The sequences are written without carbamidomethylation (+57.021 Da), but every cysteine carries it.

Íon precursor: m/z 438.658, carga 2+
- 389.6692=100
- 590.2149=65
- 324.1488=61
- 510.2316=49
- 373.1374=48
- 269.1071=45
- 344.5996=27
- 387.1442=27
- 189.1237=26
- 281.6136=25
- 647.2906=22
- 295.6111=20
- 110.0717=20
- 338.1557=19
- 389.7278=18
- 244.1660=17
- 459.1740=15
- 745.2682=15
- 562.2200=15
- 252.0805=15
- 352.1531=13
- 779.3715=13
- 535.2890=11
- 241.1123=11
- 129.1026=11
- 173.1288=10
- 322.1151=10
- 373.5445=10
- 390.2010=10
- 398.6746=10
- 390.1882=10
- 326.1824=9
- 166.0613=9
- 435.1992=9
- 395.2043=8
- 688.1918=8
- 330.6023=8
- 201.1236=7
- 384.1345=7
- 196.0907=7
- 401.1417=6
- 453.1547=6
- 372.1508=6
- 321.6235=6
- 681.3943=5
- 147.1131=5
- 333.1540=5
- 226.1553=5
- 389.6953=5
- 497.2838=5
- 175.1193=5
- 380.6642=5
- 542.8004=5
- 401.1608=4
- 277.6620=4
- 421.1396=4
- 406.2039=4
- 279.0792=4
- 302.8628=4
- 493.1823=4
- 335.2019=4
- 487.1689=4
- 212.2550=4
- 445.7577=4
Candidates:
#1 MHDS(+79.97)HLG (prob. 0.99)
Theoretical neutral mass: 875.2997 Da; Share of listed intensity explained: 60%; Protein: Excitatory amino acid transporter 2 (SLC1A2, P43004); Organism: Homo sapiens; Specificity: one end was not made by the enzyme; Order not fixed by the main ion series: none
Peak identities: H immonium at 110.0717, y2 at 189.1237, a2 at 241.1123, b2 at 269.1071, b5-H3PO4++ at 295.6111, y6-H3PO4++ at 324.1488, y3 at 326.1824, b5++ at 344.5996, b6-H3PO4++ at 352.1531, y6++ at 373.1374, b3 at 384.1345, precursor-H3PO4++ at 389.6692, y4-H3PO4 at 395.2043, b6++ at 401.1417, b4-H3PO4 at 453.1547, y4 at 493.1823, y5-H3PO4 at 510.2316, b5-H3PO4 at 590.2149, y6-H3PO4 at 647.2906, b5 at 688.1918, y6 at 745.2682

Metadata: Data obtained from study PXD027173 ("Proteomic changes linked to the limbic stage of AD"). Species of origin: Homo sapiens. Sample conditions: material: brain tissue, entorhinal cortex; clinical group: Alzheimer's disease (Braak stage III-IV); extract: Fe(III)-IMAC phosphopeptide enrichment. Protein digestion was performed with trypsin. Data were collected with HCD fragmentation on Q Exactive HF.